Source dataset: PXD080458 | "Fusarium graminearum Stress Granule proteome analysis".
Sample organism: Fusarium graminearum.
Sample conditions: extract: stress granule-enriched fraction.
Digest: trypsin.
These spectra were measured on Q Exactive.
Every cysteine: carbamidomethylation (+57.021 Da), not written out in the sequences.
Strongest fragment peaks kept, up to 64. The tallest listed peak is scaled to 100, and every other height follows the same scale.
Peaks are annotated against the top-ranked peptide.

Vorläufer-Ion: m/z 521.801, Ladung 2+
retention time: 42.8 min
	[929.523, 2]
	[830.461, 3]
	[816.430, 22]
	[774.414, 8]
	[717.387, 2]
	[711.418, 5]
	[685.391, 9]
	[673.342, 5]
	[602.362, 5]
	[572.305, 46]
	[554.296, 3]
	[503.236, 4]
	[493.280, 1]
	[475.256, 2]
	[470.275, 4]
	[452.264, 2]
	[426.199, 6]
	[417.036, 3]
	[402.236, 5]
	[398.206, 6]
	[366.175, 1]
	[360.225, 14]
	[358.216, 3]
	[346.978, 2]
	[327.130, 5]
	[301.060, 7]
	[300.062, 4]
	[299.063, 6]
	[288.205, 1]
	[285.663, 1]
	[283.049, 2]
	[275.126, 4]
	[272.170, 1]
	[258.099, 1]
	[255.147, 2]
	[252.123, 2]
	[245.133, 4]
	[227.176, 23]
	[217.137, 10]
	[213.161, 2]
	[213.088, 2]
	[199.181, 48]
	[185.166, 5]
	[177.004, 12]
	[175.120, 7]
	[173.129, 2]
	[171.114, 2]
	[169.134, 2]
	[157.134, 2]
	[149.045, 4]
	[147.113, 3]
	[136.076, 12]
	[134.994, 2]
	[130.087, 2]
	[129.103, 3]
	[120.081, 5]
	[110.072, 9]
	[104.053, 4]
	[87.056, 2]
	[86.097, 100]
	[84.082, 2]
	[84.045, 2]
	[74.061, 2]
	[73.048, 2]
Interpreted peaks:
147.113  y1
360.225  y4
475.256  y5
572.305  y6
685.391  y7
816.430  y8
929.523  y9
227.176  b2
358.216  b3
129.103  y1-H2O
130.087  y1-NH3
554.296  y6-H2O
199.181  a2
213.088  PD internal
217.137  IM-CO internal
245.133  IM internal
327.130  PDGG internal
426.199  PDGGV internal
84.082  Imm-K-NH3
86.097  Imm-L/I
104.053  Imm-M
Top hit: LIMIPDGGVK, 0.99
Elemental formula: C47H83N11O13S; Backbone bonds with an ion: 7 of 9; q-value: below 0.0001
Likely co-fragmented peptide: HHLDLGLGDSNLLR, 3+, precursor 520.61. Ions: y1 175.120, b2 275.126, y2 288.205, b4 503.236, y5 602.362, b6 673.342, y6 717.387, y7 774.414